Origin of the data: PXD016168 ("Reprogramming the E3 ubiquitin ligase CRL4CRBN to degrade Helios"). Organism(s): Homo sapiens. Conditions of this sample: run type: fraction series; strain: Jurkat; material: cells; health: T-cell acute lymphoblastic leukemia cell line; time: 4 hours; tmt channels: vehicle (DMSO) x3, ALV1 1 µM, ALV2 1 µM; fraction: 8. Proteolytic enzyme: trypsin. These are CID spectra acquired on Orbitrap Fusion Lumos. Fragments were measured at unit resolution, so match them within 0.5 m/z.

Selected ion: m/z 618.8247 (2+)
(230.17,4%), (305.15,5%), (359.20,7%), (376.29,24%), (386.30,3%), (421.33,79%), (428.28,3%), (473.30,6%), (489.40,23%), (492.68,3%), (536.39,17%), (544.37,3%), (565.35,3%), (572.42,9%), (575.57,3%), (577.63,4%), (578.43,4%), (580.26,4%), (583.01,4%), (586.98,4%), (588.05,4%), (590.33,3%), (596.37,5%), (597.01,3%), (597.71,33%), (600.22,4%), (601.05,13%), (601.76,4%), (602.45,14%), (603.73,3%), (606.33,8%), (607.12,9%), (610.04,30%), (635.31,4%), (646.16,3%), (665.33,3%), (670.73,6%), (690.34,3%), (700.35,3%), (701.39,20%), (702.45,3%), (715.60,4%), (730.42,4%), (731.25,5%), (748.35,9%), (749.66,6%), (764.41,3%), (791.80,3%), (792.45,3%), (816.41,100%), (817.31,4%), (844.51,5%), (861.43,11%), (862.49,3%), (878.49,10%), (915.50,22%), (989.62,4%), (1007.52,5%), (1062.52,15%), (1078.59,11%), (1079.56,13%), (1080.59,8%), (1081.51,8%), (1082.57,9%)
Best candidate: [+229.1629]-ENVEDVFR
Estimated confidence: firm
Alternatives: none
Modified residues: a TMT 6/10/11-plex tag on the N-terminus
Elemental formula: C51[13C]4H86N13[15N]O18
Error: -0.0 ppm
Bond coverage: 7 of 7
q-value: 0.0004
From protein: Rho-related GTP-binding protein RhoF (RHOF, Q9HBH0)
Residues whose order the peaks leave open: none
Interpreted peaks:
816.41 b5
421.33 y3
610.04 precursor-H2O++
915.50 b6
701.39 b4
536.39 y4
1062.52 b7
861.43 y7-NH3
878.49 y7
572.42 b3
359.20 b1
473.30 b2
305.15 y2-NH3
817.31 b5 isotope
544.37 a3
764.41 y6
702.45 b4 isotope
862.49 y7-NH3 isotope
665.33 y5